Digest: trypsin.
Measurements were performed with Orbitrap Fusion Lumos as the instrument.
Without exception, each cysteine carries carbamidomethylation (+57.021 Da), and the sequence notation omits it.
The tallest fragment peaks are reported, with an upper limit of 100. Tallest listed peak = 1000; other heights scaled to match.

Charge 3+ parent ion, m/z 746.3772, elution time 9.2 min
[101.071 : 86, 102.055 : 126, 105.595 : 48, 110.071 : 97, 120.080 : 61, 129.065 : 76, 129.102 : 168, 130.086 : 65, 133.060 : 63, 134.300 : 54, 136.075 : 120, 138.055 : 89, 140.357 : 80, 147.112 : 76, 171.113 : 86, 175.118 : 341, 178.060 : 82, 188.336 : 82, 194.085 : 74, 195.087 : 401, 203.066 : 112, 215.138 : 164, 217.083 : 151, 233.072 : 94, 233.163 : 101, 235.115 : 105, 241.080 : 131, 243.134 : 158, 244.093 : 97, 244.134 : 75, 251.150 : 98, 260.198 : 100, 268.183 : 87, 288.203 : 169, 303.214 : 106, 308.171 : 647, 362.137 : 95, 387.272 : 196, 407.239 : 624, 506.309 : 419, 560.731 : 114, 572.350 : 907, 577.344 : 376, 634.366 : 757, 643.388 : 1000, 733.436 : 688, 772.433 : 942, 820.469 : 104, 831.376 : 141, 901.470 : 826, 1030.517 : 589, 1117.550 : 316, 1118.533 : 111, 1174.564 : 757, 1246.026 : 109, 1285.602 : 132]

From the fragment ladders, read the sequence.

Precursor neutral mass is 2236.110 Da (m/z 746.3772, charge state 3+).

y series, read from the C-terminus, starting from water plus a proton (19.018):
y1 175.118: +156.100 = R
y2 288.203: +113.085 = L/I
y3 387.272: +99.069 = V
y5 572.350: +185.078 = possibly A + N, or G + Q (order not shown)
y6 643.388: +71.038 = A
y7 772.433: +129.045 = E
y8 901.470: +129.037 = E
y9 1030.517: +129.047 = E
y10 1117.550: +87.033 = S
y11 1174.564: +57.014 = G
From the last y ion up to MH+: 1062.55 = an unread stretch

Beginning at a proton (1.007), read the b ions from the N-terminus:
b2 195.087: +194.080 = possibly G + H (order not shown)
b3 308.171: +113.084 = L/I
b4 407.239: +99.068 = V
b5 506.309: +99.070 = V
b6 577.344: +71.035 = A
b7 634.366: +57.022 = G
b8 733.436: +99.070 = V
b9 820.469: +87.033 = S

The complement of y 1174.564 lies 243.09 from b 820.469: possibly D + Q, or E + N, or G + W (order not shown)

Partial sequence: {194.080}LVVAGVS{243.09}GSEEEA{185.078}VLR. Each L may be isoleucine.

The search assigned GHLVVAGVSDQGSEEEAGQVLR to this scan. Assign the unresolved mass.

194.080 Da is GH, whose residues add up to 194.080.
243.09 Da is DQ, whose residues add up to 243.086.
185.078 Da is GQ, whose residues add up to 185.080.
Total: 2236.108 Da calculated, 2236.110 Da from the precursor.

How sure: confident
Peak labels: {"101.07": "immonium Q", "102.06": "immonium E", "110.07": "immonium H", "129.07": "AG internal", "171.11": "VA internal", "175.12": "y1+", "195.09": "b2+", "203.07": "SD internal", "217.08": "SE internal", "244.09": "DQ internal", "251.15": "HL internal", "288.20": "y2+", "308.17": "b3+", "387.27": "y3+", "407.24": "b4+", "506.31": "b5+", "572.35": "y5+", "577.34": "b6+", "634.37": "b7+", "643.39": "y6+", "733.44": "b8+", "772.43": "y7+", "820.47": "b9+", "901.47": "y8+", "1030.52": "y9+", "1117.55": "y10+", "1174.56": "y11+", "1285.60": "y12-NH3+"}